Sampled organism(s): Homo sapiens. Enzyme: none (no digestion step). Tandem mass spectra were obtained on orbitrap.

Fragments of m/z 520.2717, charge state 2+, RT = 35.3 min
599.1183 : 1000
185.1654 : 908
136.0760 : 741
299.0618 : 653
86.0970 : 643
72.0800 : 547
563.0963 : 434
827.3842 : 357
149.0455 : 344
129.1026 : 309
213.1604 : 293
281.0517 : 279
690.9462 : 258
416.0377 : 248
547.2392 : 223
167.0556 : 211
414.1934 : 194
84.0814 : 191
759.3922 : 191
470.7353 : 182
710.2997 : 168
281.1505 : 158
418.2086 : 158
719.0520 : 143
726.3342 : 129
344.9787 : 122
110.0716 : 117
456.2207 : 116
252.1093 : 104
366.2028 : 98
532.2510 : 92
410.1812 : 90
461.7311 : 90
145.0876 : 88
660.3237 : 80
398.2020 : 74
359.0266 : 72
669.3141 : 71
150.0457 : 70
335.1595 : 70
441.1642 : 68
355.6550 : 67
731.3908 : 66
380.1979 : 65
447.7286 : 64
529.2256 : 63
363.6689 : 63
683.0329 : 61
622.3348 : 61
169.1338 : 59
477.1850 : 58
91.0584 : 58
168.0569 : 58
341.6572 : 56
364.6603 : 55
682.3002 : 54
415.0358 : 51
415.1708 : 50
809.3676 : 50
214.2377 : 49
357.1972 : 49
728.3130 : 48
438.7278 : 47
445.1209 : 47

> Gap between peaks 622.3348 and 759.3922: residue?
For a gap of 137.0574, the match is histidine (H), with residue mass 137.0589.

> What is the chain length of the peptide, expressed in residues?
9 amino acid residues.

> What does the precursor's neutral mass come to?
It comes to 1038.529 Da, via (m/z − 1.00728) × 2.

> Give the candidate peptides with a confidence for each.
- VLTGHNHYV, 99%

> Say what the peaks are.
* 281.15 = y2
* 418.21 = y3
* 532.25 = y4
* 669.31 = y5
* 335.16 = y5^2+
* 726.33 = y6
* 363.67 = y6^2+
* 827.38 = y7
* 414.19 = y7^2+
* 470.74 = y8^2+
* 213.16 = b2
* 622.33 = b6
* 759.39 = b7
* 380.20 = b7^2+
* 461.73 = b8^2+
* 809.37 = y7-H2O
* 185.17 = a2
* 252.11 = HN internal
* 410.18 = TGHN internal
* 415.17 = NHY internal
* 72.08 = imm V
* 86.10 = imm L/I
* 110.07 = imm H
* 136.08 = imm Y

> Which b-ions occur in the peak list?
b2, b6, b7 and b8.

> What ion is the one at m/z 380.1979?
m/z 380.1979, ion b7^2+, the first 7 residues (VLTGHNH), charge 2+.

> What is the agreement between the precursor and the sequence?
Referenced to the computed m/z of 520.2696, the error is +4.0 ppm.